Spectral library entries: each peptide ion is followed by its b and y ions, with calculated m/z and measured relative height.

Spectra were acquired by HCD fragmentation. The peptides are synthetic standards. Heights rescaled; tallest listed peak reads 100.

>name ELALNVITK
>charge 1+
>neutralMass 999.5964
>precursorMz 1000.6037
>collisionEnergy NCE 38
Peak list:
147.113 -- 18.1 = y1
243.134 -- 76.2 = b2
248.160 -- 49.8 = y2
314.171 -- 100.0 = b3
361.245 -- 25.7 = y3
427.255 -- 17.3 = b4
460.313 -- 14.5 = y4
541.298 -- 24.0 = b5
574.356 -- 11.8 = y5
640.366 -- 24.2 = b6
687.440 -- 5.0 = y6
END

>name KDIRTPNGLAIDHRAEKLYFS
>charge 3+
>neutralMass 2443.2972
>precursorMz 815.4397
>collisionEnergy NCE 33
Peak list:
244.129 -- 15.7 = b2
253.118 -- 83.7 = y2
413.233 -- 12.7 = b7 2+
416.182 -- 14.0 = y3
441.743 -- 19.7 = b8 2+
498.285 -- 40.6 = b9 2+
513.314 -- 14.7 = b4
533.804 -- 54.7 = b10 2+
575.804 -- 90.3 = y9 2+
590.346 -- 42.7 = b11 2+
647.859 -- 23.8 = b12 2+
716.389 -- 19.9 = b13 2+
794.439 -- 13.1 = b14 2+
882.479 -- 21.1 = b8
894.479 -- 52.7 = b16 2+
958.527 -- 68.2 = b17 2+
995.563 -- 23.2 = b9
1013.541 -- 14.5 = y8
1015.069 -- 34.2 = b18 2+
1066.600 -- 28.4 = b10
1096.600 -- 19.9 = b19 2+
1150.600 -- 29.4 = y9
1294.711 -- 100.0 = b12
END

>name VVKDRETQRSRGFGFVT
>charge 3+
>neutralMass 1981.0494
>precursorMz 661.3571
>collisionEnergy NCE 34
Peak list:
120.066 -- 76.6 = y1
199.144 -- 17.0 = b2
219.134 -- 20.1 = y2
442.266 -- 8.4 = b4
556.812 -- 6.6 = b9 2+
577.807 -- 11.5 = y10 2+
598.367 -- 6.7 = b5
628.331 -- 100.0 = y11 2+
678.379 -- 6.2 = b11 2+
692.852 -- 9.7 = y12 2+
727.410 -- 20.9 = b6
770.903 -- 22.9 = y13 2+
783.415 -- 7.6 = y7
808.934 -- 12.4 = b14 2+
870.447 -- 16.0 = y8
882.469 -- 27.1 = b15 2+
892.464 -- 8.4 = y15 2+
END

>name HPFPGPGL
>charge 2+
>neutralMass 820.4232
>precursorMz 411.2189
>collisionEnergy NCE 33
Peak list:
132.102 -- 33.4 = y1
189.123 -- 2.4 = y2
235.119 -- 63.1 = b2
240.124 -- 0.8 = b4 2+
268.634 -- 1.2 = b5 2+
286.176 -- 26.0 = y3
343.198 -- 5.0 = y4
382.187 -- 25.8 = b3
440.250 -- 7.6 = y5
479.240 -- 1.6 = b4
536.262 -- 100.0 = b5
587.319 -- 1.4 = y6
690.336 -- 15.1 = b7
END

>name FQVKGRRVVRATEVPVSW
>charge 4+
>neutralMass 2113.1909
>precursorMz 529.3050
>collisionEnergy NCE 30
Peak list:
205.097 -- 43.9 = y1
276.134 -- 0.7 = b2
292.129 -- 40.1 = y2
436.764 -- 1.0 = b7 2+
486.299 -- 0.3 = b8 2+
488.250 -- 0.3 = y4
509.967 -- 9.3 = b13 3+
542.990 -- 28.2 = b14 3+
560.319 -- 0.5 = b5
572.311 -- 0.2 = y10 2+
575.341 -- 61.9 = b15 3+
608.364 -- 100.0 = b16 3+
613.695 -- 0.3 = y16 3+
613.883 -- 0.4 = b10 2+
637.374 -- 68.3 = b17 3+
656.381 -- 0.8 = y17 3+
764.447 -- 1.2 = b13 2+
806.458 -- 1.1 = y14 2+
813.981 -- 7.4 = b14 2+
912.042 -- 2.2 = b16 2+
END

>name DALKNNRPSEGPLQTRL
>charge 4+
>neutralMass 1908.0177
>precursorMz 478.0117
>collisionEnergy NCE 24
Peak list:
132.102 -- 12.4 = y1
187.071 -- 2.9 = b2
259.158 -- 1.5 = y4 2+
288.203 -- 1.2 = y2
300.155 -- 1.1 = b3
364.227 -- 2.5 = y6 2+
389.251 -- 20.4 = y3
394.867 -- 3.3 = b11 3+
406.722 -- 0.8 = b7 2+
427.218 -- 1.9 = b12 3+
455.249 -- 1.5 = b8 2+
457.259 -- 2.9 = y8 2+
498.765 -- 4.1 = b9 2+
517.309 -- 43.7 = y4
537.297 -- 0.8 = y14 3+
563.286 -- 2.5 = b10 2+
591.797 -- 100.0 = b11 2+
630.393 -- 6.5 = y5
640.323 -- 4.6 = b12 2+
696.865 -- 8.5 = b13 2+
END

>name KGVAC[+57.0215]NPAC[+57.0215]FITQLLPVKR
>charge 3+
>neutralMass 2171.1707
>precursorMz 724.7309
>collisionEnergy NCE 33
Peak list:
175.119 -- 43.8 = y1
186.124 -- 2.8 = b2
250.171 -- 8.4 = y4 2+
285.192 -- 6.2 = b3
303.214 -- 5.1 = y2
306.713 -- 4.8 = y5 2+
315.655 -- 3.1 = b6 2+
356.229 -- 6.8 = b4
364.181 -- 9.6 = b7 2+
399.700 -- 16.5 = b8 2+
402.282 -- 3.3 = y3
427.285 -- 3.8 = y7 2+
477.808 -- 18.1 = y8 2+
479.715 -- 22.8 = b9 2+
499.335 -- 100.0 = y4
516.260 -- 5.8 = b5
534.350 -- 4.1 = y9 2+
553.250 -- 17.5 = b10 2+
607.885 -- 2.5 = y10 2+
609.792 -- 8.8 = b11 2+
612.419 -- 59.6 = y5
630.303 -- 38.0 = b6
660.315 -- 21.3 = b12 2+
687.900 -- 4.2 = y11 2+
725.503 -- 52.1 = y6
727.356 -- 2.0 = b7
771.945 -- 7.0 = y13 2+
780.887 -- 5.7 = b14 2+
798.393 -- 38.8 = b8
828.966 -- 2.4 = y14 2+
853.562 -- 40.4 = y7
908.982 -- 2.6 = y15 2+
944.500 -- 3.8 = y16 2+
954.609 -- 85.2 = y8
958.423 -- 37.4 = b9
1022.545 -- 3.9 = y18 2+
1067.693 -- 13.9 = y9
1105.492 -- 36.1 = b10
1214.762 -- 4.8 = y10
1218.576 -- 8.8 = b11
1319.624 -- 2.6 = b12
1374.793 -- 4.6 = y11
END